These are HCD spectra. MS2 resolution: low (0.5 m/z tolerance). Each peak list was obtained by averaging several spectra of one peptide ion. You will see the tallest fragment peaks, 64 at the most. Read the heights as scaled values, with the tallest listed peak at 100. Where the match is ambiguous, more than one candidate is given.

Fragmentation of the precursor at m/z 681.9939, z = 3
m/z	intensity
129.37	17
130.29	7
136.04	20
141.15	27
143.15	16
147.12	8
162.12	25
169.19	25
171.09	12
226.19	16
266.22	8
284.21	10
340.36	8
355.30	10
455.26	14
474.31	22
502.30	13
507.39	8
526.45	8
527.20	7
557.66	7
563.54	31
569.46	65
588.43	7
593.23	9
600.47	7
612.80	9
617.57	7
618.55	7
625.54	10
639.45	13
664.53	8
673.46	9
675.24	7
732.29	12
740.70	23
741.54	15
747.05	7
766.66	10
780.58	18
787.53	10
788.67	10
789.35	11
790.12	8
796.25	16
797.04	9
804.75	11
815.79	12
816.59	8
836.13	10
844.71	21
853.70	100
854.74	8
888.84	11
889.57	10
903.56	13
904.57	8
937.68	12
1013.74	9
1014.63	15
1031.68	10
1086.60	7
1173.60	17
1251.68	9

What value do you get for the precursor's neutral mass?
By the relation M = (m/z − 1.00728) × 3, M is 2042.960 Da.

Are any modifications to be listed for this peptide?
None to report.

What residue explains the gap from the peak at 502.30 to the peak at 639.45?
The gap comes to 137.15. The residue that fits is histidine (H), residue mass 137.06.

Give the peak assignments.
136.04 -> immonium Y | 147.12 -> y1 | 171.09 -> b2 | 266.22 -> y2-H2O | 284.21 -> y2 | 355.30 -> y3 | 502.30 -> y4 | 507.39 -> b10++ | 563.54 -> y14-H2O+++ | 569.46 -> y14+++ | 593.23 -> y15+++ | 617.57 -> y10-H2O++ | 625.54 -> y16+++ | 639.45 -> y5 | 740.70 -> y6 or y12++ | 853.70 -> y14++ | 888.84 -> y15++ | 903.56 -> y7 | 904.57 -> y7 isotope | 937.68 -> y16++ | 1013.74 -> b10 or y8-H2O | 1014.63 -> y8-NH3 | 1031.68 -> y8 | 1251.68 -> y10

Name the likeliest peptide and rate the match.
VAPAPQNDGYQYTHFAHK
Confidence in the match: almost certain

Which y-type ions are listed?
y1, y2, y3, y4, y5, y7, y8, y10, y14, y15 and y16.